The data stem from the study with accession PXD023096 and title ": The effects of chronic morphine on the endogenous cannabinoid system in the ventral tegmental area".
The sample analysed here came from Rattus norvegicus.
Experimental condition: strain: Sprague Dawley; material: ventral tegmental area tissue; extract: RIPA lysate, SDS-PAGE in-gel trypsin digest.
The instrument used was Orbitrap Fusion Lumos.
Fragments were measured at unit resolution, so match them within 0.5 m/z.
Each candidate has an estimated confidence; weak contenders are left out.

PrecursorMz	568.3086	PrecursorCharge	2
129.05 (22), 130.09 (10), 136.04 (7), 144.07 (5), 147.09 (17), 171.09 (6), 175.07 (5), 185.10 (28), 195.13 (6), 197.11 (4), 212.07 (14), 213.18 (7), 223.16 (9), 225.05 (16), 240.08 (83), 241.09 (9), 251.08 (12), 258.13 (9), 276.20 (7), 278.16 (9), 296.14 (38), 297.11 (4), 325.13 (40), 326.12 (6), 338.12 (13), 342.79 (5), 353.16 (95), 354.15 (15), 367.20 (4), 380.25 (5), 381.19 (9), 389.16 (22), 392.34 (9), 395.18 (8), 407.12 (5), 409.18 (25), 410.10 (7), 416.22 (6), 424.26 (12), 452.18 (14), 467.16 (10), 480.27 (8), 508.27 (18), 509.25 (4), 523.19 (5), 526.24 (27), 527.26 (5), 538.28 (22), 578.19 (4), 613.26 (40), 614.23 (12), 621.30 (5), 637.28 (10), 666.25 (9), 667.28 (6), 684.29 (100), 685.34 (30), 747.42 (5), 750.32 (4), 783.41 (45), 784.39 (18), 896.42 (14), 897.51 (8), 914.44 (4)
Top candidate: [Ammonia-loss]-QQLVASHLEK - confident, 99%
Modifications: ammonia loss on the N-terminus
Chemical formula: C50H82N14O16
Calculated monoisotopic mass: 1134.6033 Da
Matched intensity: 67%
Protein: Dynactin subunit 2 (Dctn2, Q6AYH5)
Residues the ladder does not order: Q1-Q2
Labelled peaks:
y1	147.09
y2	276.20
y3	389.16
y4	526.24
y5	613.26
y6	684.29
y6^2	342.79
y7	783.41
y7^2	392.34
y8	896.42
b2	240.08
b3	353.16
b4	452.18
b5	523.19
b7	747.42
y1-18	129.05
y2-18	258.13
y4-18	508.27
b2-17	223.16
a2	212.07
a3	325.13
a4	424.26
b3 13C	354.15
y4 13C	527.26
y5 13C	614.23
y6 13C	685.34
y7 13C	784.39
y8 13C	897.51